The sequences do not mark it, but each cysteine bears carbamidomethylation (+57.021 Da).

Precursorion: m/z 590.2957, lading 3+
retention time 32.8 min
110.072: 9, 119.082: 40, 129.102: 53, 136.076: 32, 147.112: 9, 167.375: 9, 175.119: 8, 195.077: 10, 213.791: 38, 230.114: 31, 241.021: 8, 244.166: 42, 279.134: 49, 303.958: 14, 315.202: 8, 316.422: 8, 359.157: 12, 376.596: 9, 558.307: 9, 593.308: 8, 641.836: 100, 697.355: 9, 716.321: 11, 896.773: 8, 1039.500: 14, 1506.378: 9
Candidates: {"TQEQPPGSKEDSVAAPK": "probable, 90%"}
Modified residues: none; Calculated monoisotopic mass: 1767.8639 Da; Error: +0.8 ppm; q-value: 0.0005; Protein: Rho GTPase-activating protein 23 (Arhgap23, Q69ZH9)
Fragment ions:
129.102 → y1-18
147.112 → y1
230.114 → b2
244.166 → y2
315.202 → y3
359.157 → b3
593.308 → y12^2+
641.836 → y13^2+
697.355 → y14-17^2+

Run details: Biological source: Mus musculus. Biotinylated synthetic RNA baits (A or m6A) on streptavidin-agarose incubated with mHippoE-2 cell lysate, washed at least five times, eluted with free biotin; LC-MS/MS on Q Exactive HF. Conditions of this sample: strain: mHippoE-2; material: hippocampal cell line lysate; extract: RNA pulldown, streptavidin-agarose, biotin elution. Enzyme: trypsin. Measurements were performed with Q Exactive HF as the instrument.